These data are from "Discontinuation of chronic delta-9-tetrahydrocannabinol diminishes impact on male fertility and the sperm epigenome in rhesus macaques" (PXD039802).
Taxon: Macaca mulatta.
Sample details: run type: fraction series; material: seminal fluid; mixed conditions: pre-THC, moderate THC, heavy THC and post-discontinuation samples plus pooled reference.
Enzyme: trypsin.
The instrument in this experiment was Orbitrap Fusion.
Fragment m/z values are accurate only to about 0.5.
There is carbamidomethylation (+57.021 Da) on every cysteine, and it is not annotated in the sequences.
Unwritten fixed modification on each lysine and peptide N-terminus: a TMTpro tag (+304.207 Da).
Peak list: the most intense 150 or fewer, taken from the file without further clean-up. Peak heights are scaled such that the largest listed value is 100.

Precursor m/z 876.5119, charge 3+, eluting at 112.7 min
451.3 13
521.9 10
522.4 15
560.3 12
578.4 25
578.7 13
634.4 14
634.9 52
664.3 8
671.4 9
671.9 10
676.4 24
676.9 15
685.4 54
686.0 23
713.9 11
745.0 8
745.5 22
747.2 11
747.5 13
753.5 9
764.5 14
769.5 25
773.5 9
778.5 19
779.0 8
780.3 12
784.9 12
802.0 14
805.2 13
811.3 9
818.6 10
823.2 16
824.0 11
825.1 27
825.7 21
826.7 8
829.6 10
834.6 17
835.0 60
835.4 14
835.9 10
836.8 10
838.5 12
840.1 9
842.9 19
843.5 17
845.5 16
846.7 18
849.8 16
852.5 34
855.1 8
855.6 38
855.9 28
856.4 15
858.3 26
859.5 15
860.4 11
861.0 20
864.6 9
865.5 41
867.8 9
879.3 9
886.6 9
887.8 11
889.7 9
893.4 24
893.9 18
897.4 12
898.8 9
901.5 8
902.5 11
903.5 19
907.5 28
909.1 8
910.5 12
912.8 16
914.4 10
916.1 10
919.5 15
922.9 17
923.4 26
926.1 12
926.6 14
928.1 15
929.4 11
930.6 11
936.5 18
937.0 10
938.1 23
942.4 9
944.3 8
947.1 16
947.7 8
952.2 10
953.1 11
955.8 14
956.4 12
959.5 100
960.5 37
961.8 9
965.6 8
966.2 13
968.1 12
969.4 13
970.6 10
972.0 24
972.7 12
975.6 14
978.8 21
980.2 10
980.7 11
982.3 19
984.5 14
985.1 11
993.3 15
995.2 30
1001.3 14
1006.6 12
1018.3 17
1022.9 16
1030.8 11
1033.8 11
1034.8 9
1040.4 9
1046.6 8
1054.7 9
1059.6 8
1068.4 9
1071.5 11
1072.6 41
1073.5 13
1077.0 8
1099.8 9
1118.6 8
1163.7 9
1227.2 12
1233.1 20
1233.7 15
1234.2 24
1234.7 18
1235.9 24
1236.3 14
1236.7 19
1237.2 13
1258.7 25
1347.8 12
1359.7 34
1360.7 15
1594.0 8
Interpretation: SKFALITWIGENVSGLQR
P(correct): 99%
Modified residues: only the fixed ones
Formula: C108[13C]14H197N27[15N]4O32
Error: +1.8 ppm
Share of listed intensity explained: 21%
Cleavages seen: 9 of 17
Observed mass: 2626.514 Da
Residues whose order the peaks leave open: S1-I6, S14-Q17
Ions assigned:
560.3: y5
773.5: y7
902.5: y8
959.5: y9
1072.6: y10
1258.7: y11
1359.7: y12
634.9: b6 2+
685.4: b7 2+
835.0: b9 2+
928.1: b11 2+
985.1: b12 2+
1227.2: b17 2+
960.5: y9 isotope
1073.5: y10 isotope
1360.7: y12 isotope